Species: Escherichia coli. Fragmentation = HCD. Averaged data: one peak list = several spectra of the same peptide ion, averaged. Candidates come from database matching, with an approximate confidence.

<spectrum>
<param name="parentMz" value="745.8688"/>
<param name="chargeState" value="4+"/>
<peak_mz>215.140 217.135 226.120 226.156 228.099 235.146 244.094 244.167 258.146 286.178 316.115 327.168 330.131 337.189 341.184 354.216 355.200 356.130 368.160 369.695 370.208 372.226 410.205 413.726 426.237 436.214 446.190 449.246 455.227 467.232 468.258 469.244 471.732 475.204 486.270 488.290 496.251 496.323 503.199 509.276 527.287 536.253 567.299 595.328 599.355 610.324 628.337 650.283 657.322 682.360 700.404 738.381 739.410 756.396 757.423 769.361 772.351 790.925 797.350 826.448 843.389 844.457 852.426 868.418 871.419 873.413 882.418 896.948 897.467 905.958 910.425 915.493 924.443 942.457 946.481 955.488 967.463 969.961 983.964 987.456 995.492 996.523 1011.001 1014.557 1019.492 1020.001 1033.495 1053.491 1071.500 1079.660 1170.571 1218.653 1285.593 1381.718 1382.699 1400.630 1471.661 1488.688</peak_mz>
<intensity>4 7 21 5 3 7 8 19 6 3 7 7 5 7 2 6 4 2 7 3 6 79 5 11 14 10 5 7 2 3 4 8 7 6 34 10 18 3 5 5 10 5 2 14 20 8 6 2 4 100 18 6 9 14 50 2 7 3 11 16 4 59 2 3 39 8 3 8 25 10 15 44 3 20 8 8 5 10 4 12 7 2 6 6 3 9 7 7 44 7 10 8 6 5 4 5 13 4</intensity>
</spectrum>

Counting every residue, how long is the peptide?
Length: 29 residues.

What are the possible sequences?
VPTGATTQDAEVDDAKYGFVASGTLNPQK
Estimated confidence: 90%
Could also be: PVTGATTQDAEVDDAKYGFVASGTLNPQK (prob. 5%)
These differ by one swap of neighbours.

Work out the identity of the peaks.
215.14: int TL; 226.12: int PQ; 244.09: int QD; 258.15: y2-17; 316.12: int DAE; 327.17: int PTGA; 330.13: int VDD; 337.19: b4-18; 354.22: y3-18; 355.20: b4; 368.16: int YGF; 370.21: y7-18^2+; 372.23: y3; 413.73: y8-18^2+; 426.24: b5; 446.19: int TTQD; 449.25: y9-18^2+; 467.23: int YGFV; 468.26: y4-18; 469.24: y4-17; 486.27: y4; 496.25: int KYGF; 509.28: b6-18; 527.29: b6; 599.36: y5; 610.32: b7-18; 628.34: b7; 682.36: y13-18^2+; 700.40: y6; 738.38: b8-18; 739.41: y7-18; 756.40: b8; 757.42: y7; 790.93: y15^2+; 826.45: y8-18; 844.46: y8; 852.43: y24^3+; 871.42: b9; 896.95: y17-18^2+; 905.96: y17^2+; 910.43: b18^2+; 915.49: y9; 924.44: b10-18; 942.46: b10; 946.48: y18-18^2+; 955.49: y18^2+; 983.96: b19^2+; 1011.00: y19-18^2+; 1014.56: y10; 1033.50: b20^2+; 1053.49: b11-18; 1071.50: b11; 1170.57: b12; 1218.65: y12; 1285.59: b13; 1381.72: y13; 1382.70: y13 13C; 1400.63: b14; 1471.66: b15

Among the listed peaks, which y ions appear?
y3, y4, y5, y6, y7, y8, y9, y10, y12, y13, y15, y17, y18 and y24.

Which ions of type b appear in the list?
b4, b5, b6, b7, b8, b9, b10, b11, b12, b13, b14, b15, b18, b19 and b20.